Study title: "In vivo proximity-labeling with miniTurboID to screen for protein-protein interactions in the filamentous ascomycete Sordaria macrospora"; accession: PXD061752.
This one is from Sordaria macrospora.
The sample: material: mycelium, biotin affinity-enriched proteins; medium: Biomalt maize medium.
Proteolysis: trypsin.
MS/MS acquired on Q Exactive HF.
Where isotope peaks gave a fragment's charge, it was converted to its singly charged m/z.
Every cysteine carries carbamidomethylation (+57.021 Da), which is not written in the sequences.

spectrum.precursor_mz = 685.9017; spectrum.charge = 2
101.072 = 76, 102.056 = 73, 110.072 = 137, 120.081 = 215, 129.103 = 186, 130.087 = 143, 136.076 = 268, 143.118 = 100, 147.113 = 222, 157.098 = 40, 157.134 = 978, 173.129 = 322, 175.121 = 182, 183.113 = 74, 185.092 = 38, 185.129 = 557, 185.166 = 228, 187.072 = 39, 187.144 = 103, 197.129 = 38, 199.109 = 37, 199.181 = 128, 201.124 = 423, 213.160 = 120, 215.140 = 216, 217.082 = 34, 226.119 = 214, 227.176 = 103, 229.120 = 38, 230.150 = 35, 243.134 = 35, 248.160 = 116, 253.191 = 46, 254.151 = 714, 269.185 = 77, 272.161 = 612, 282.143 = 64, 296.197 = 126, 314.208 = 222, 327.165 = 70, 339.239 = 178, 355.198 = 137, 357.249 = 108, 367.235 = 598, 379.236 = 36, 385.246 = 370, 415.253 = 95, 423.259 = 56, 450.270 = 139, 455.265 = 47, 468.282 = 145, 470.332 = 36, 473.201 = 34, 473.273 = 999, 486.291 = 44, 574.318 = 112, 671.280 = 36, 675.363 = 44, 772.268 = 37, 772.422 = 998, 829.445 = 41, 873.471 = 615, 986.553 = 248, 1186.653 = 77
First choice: AISLLTPTTPQTK, 90%
Intensity explained: 78% | Bonds covered: 10 of 12 | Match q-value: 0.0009 | From protein: Uncharacterized protein (SMACR_02510, A0A8S8ZT48) | Residues: 156-168 | Species: Sordaria macrospora | Measured neutral mass: 1369.789 Da | Residues the ladder does not order: A1-I2, P10-Q11
Labelled peaks: {"147.113": "y1", "248.160": "y2", "473.273": "y4", "574.318": "y5", "675.363": "y6", "772.422": "y7", "873.471": "y8", "986.553": "y9", "185.129": "b2", "272.161": "b3", "385.246": "b4", "129.103": "y1-H2O", "130.087": "y1-NH3", "230.150": "y2-H2O", "455.265": "y4-H2O", "254.151": "b3-H2O", "367.235": "b4-H2O", "157.134": "a2", "357.249": "a4", "173.129": "int. IS-CO", "183.113": "int. IS-H2O", "187.144": "int. LT-CO", "197.129": "int. LT-H2O", "199.109": "int. TP", "199.181": "int. LL-CO", "201.124": "int. IS", "215.140": "int. LT", "226.119": "int. PQ", "227.176": "int. LL", "296.197": "int. ISL-H2O", "314.208": "int. ISL", "327.165": "int. TPQ", "415.253": "int. SLLT", "101.072": "immonium Q"}